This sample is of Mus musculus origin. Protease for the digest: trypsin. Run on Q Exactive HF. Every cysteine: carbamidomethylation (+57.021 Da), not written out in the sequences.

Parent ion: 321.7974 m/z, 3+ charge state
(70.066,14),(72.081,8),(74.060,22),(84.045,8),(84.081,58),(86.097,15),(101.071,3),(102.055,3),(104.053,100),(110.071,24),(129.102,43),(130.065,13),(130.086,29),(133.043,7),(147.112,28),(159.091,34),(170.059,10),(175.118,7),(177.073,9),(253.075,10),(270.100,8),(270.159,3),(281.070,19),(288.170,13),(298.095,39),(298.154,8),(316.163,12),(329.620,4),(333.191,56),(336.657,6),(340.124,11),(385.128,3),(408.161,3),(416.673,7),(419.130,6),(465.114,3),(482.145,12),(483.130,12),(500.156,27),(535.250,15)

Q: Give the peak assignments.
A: 147.112 -> y1+ +K, 74.060 -> y1++, 333.191 -> y2+ +W, 535.250 -> y4+ +SD, 336.657 -> y5++ +H, 416.673 -> y6++ +C, 129.102 -> y1-H2O+, 130.086 -> y1-NH3+, 316.163 -> y2-NH3+, 408.161 -> y6-NH3++, 270.100 -> internal CH-CO, 298.095 -> internal CH, 340.124 -> internal HSD, 385.128 -> internal CHS, 500.156 -> internal CHSD, 84.081 -> immonium K-NH3, 104.053 -> immonium M, 110.071 -> immonium H, 133.043 -> immonium C(cam), 159.091 -> immonium W

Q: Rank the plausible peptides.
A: {"MCHSDWK": 0.99}

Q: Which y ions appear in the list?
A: y1, y2, y4, y5 and y6.

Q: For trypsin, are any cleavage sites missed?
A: The peptide contains none.

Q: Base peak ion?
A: m/z: 104.053 | Ion: immonium M | Description: the immonium ion of methionine